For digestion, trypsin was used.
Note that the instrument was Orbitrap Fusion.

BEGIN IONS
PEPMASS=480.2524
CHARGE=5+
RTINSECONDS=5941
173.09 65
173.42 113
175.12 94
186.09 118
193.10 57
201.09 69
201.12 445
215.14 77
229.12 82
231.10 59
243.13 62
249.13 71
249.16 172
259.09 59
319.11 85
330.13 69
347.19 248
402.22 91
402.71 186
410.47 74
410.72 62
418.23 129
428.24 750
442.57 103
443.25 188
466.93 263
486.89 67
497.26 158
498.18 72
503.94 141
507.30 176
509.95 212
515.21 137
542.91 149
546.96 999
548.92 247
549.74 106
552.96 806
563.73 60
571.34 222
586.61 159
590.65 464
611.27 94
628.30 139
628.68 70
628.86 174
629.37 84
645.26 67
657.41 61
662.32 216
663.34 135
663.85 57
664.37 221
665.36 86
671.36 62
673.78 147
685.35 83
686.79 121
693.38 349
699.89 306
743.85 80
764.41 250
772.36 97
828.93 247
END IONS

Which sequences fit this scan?
ANAEELIEEAADKAERPSLGKR, probability 99%

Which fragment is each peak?
175.12 is y1 | 186.09 is b2 | 330.13 is AEE internal | 466.93 is y13^3 | 498.18 is b5-17 | 507.30 is y9^2 | 509.95 is y14^3 | 515.21 is b5 | 552.96 is y15^3 | 571.34 is y10^2 | 590.65 is y16^3 | 611.27 is b6-17 | 628.86 is y11^2 | 657.41 is y6 | 664.37 is y12^2 | 671.36 is y18^3 | 699.89 is y13^2 | 764.41 is y14^2 | 828.93 is y15^2

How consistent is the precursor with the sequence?
The expected m/z is 480.2532, making the error -1.6 ppm.

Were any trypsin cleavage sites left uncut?
Cleavage did not occur after K13 and K21; the total is 2.